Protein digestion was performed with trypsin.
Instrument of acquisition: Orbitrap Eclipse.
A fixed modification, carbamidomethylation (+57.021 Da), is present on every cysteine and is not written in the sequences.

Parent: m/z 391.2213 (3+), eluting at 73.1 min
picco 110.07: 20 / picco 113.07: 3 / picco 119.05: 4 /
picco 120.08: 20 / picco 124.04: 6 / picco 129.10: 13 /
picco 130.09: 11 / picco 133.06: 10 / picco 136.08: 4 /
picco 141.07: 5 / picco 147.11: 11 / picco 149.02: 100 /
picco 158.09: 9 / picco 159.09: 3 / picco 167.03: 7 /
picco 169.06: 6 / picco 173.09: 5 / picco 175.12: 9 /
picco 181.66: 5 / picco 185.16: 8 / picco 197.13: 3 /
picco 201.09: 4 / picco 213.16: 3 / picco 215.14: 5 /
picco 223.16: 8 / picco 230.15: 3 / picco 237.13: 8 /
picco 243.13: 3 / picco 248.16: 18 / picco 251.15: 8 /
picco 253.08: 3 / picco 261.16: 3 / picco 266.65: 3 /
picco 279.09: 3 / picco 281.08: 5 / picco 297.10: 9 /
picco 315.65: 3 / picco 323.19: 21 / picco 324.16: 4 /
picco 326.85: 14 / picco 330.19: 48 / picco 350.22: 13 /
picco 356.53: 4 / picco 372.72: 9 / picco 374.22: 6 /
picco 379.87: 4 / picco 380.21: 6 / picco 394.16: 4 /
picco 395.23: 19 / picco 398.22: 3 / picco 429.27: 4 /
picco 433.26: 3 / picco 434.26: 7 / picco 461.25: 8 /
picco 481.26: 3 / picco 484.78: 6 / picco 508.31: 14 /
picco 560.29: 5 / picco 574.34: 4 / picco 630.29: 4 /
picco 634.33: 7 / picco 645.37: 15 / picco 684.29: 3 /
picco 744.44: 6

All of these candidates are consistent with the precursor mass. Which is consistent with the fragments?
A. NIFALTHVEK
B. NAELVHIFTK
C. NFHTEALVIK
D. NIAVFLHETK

NAELVHIFTK, choice B.

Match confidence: 99%
Peak labels: 110.07 -> immonium H, 120.08 -> immonium F, 129.10 -> y1-H2O, 130.09 -> y1-NH3, 147.11 -> y1, 158.09 -> a2, 169.06 -> b2-NH3, 230.15 -> y2-H2O, 248.16 -> y2, 323.19 -> y5++, 350.22 -> internal LVH, 372.72 -> y6++, 380.21 -> b7-H2O++, 395.23 -> y3, 398.22 -> internal HIF, 429.27 -> y7++, 484.78 -> y8-H2O++, 508.31 -> y4, 645.37 -> y5, 744.44 -> y6